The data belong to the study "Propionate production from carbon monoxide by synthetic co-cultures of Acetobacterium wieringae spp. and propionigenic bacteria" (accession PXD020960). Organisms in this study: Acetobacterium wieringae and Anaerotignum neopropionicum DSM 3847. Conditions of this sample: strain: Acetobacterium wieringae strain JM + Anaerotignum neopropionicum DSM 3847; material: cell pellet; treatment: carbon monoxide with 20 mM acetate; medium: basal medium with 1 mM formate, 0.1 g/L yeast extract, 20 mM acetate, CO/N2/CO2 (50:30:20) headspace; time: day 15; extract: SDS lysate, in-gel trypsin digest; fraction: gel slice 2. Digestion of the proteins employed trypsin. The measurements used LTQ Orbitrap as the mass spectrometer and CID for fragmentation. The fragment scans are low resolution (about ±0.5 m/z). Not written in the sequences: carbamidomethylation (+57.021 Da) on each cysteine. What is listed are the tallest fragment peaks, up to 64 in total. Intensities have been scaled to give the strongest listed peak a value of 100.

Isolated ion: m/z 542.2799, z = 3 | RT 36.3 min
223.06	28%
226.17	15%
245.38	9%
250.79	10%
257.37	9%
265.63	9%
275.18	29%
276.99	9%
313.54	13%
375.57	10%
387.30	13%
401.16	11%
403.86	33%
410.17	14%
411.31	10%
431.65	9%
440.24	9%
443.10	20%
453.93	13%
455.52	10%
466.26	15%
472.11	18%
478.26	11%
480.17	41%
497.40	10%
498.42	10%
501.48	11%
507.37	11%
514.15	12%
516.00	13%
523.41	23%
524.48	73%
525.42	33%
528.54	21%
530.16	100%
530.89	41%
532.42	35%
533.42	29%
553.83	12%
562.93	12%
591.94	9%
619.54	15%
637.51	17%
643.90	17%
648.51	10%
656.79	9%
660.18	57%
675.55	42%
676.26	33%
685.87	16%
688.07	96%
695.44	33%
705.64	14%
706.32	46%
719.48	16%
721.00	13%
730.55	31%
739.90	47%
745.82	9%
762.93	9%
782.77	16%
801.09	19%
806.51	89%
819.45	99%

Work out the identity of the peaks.
275.18 [y2 +QK] | 501.48 [y4 +IL] | 648.51 [y5 +M(ox)] | 719.48 [y6 +A] | 806.51 [y7 +S] | 403.86 [y7^2] | 637.51 [y11^2] | 688.07 [y12^2 +T] | 706.32 [b6] | 819.45 [b7 +I] | 410.17 [b7^2] | 453.93 [b8^2 +S] | 562.93 [b10^2 +AM(ox)] | 619.54 [b11^2 +I] | 676.26 [b12^2 +L] | 739.90 [b13^2 +Q] | 223.06 [a2]

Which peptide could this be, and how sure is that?
SYTPQEISAM(ox)ILQK
Reliability: confident
Lower-ranked matches: none in contention